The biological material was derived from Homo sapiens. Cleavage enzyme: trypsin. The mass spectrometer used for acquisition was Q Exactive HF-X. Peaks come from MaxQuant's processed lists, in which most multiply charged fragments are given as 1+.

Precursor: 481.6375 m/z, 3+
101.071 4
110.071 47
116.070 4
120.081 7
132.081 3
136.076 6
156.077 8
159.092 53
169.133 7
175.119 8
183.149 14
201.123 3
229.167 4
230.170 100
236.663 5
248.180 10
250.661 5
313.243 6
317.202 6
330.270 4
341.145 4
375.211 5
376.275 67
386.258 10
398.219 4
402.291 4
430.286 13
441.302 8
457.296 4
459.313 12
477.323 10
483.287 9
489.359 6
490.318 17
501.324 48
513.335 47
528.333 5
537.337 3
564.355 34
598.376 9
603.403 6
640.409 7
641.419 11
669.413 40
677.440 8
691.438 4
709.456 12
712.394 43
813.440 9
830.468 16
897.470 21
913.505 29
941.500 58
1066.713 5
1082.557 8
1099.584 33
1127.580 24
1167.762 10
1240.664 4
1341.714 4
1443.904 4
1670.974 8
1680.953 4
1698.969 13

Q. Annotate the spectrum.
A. 376.275: y1+ +K(tmt), 477.323: y2+ +T, 564.355: y3+ +S, 677.440: y4+ +L, 317.202: b1+ +(tmt)-S, 430.286: b2+ +L, 501.324: b3+ +A, 598.376: b4+ +P, 669.413: b5+ +A, 459.313: y2-H2O+, 402.291: a2+, 641.419: a5+, 230.170: tag ion

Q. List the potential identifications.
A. (tmt)-SLAPAPLSTK(tmt)
Match probability: 0.99

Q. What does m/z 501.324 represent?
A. You are looking at b3+ at m/z 501.324, which corresponds to the first 3 residues (SLA), charge 1+.

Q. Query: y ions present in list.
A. y1, y2, y3 and y4.

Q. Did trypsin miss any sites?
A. None present.

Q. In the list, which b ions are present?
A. b1, b2, b3, b4 and b5.